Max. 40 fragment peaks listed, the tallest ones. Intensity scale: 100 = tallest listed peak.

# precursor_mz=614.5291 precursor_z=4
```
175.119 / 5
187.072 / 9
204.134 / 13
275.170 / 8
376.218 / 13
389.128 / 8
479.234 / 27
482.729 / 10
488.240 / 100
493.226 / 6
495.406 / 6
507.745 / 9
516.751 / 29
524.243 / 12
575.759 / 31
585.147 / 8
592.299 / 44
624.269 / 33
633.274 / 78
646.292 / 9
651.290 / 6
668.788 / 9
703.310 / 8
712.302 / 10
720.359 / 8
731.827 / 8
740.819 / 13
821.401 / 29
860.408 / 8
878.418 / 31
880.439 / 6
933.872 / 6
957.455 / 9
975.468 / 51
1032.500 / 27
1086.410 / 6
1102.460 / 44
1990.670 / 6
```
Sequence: EKEHPAGGASGEDASGPGTQSETAGK (confident, 99%)
Elemental formula: C98H155N31O43
Calculated mass: 2454.0895 Da
Intensity explained: 85%
Source protein: Nuclear mitotic apparatus protein 1 (Numa1, E9Q7G0)
Position in protein: 1085-1110
Species: Mus musculus
Stretches of unproven order: E1-H4, P5-S10, G11-E12, S21-E22, G25-K26
What each peak is:
```
175.119 / 5 [none]
187.072 / 9 [int. GE]
204.134 / 13 [y2+]
275.170 / 8 [y3+]
376.218 / 13 [y4+]
389.128 / 8 [int. SGED]
479.234 / 27 [y10-H2O++]
482.729 / 10 [b10++]
488.240 / 100 [y10++]
493.226 / 6 [none]
495.406 / 6 [none]
507.745 / 9 [y11-H2O++]
516.751 / 29 [y11++]
524.243 / 12 [b4+]
575.759 / 31 [b12++]
585.147 / 8 [none]
592.299 / 44 [y6+]
624.269 / 33 [b13-H2O++]
633.274 / 78 [b13++]
646.292 / 9 [none]
651.290 / 6 [none]
668.788 / 9 [b14++]
703.310 / 8 [b15-H2O++]
712.302 / 10 [b15++]
720.359 / 8 [y7+]
731.827 / 8 [b16-H2O++]
740.819 / 13 [b16++]
821.401 / 29 [y8+]
860.408 / 8 [y9-H2O+]
878.418 / 31 [y9+]
880.439 / 6 [none]
933.872 / 6 [none]
957.455 / 9 [y10-H2O+]
975.468 / 51 [y10+]
1032.500 / 27 [y11+]
1086.410 / 6 [none]
1102.460 / 44 [none]
1990.670 / 6 [none]
```

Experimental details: Sample from Mus musculus. Sample conditions: material: brain. The sample was digested using trypsin. MS instrument: Q Exactive.